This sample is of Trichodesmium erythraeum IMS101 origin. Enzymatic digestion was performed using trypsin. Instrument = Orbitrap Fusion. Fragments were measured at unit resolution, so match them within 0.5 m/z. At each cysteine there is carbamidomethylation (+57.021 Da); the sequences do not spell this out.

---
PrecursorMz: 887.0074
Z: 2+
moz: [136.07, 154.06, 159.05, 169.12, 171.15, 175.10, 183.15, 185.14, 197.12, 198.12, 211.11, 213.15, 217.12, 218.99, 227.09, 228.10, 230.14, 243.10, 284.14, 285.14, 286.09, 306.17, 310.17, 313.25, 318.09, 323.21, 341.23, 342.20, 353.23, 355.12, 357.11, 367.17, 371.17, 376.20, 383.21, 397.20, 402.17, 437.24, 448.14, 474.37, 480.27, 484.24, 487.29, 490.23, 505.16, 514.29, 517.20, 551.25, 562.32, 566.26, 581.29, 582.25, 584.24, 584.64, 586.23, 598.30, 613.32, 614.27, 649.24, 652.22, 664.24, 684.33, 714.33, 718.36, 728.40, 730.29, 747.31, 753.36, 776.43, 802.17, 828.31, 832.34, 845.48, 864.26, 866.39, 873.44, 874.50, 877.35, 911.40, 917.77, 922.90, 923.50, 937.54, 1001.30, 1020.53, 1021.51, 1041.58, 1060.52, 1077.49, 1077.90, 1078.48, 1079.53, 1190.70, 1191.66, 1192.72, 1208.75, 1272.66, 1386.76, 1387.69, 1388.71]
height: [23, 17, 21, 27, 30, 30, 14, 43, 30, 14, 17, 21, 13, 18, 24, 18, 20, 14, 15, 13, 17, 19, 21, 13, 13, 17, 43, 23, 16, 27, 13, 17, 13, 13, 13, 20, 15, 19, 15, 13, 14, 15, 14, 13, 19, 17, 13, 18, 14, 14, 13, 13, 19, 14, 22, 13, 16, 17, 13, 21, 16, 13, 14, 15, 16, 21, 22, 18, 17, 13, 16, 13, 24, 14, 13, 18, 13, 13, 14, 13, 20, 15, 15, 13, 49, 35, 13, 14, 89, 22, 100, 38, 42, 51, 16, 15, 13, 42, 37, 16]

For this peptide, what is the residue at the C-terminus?
Arginine (R)

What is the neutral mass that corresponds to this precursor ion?
1772.000 Da [(m/z − 1.00728) × 2].

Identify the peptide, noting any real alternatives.
LVSSPVLGPFIFNQVR (99%)

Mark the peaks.
175.10 (y1+), 185.14 (a2+), 213.15 (b2+), 402.17 (y3+), 484.24 (b5+), 753.36 (b8+), 776.43 (y6+), 923.50 (y7+), 1020.53 (y8+), 1021.51 (y8+ 13C), 1060.52 (y9-NH3+), 1077.49 (y9+), 1190.70 (y10+), 1272.66 (y11-NH3+), 1386.76 (y12+), 1387.69 (y12+ 13C)